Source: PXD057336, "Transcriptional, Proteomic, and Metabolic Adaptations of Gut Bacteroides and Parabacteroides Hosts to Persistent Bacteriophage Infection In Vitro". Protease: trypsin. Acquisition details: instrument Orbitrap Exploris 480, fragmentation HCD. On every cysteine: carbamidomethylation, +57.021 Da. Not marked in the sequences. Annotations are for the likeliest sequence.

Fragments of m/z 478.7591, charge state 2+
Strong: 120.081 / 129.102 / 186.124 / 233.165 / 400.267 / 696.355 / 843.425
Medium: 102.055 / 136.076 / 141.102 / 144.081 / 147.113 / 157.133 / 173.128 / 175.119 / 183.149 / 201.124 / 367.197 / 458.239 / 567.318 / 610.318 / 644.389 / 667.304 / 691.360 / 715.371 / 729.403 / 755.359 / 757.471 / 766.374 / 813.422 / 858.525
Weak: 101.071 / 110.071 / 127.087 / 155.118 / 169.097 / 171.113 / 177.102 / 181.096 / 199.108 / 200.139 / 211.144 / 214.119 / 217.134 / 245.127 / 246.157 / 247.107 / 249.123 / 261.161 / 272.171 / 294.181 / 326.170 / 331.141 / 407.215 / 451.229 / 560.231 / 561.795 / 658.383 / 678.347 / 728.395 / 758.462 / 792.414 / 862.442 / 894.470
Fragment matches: {"147.113": "y1", "367.197": "y3", "567.318": "y5", "696.355": "y6", "843.425": "y7", "261.161": "b2", "129.102": "y1-H2O", "678.347": "y6-H2O", "233.165": "a2", "102.055": "imm. E", "120.081": "imm. F", "136.076": "imm. Y"}
First choice: IFESLGYK
Est. probability: 0.99
Modified residues: none; Elemental formula: C46H69N9O13; Monoisotopic mass: 955.5015 Da; Precursor error: +2.3 ppm; Backbone bonds with an ion: 5 of 7; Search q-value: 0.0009; Stretches of unproven order: S4-L5, G6-Y7
Looks chimeric with: NVPLDKVTDFER/3 at m/z 478.25, with y1 175.119, b2 214.119, y3 451.229, y5 667.304, y6 766.374, y7 894.470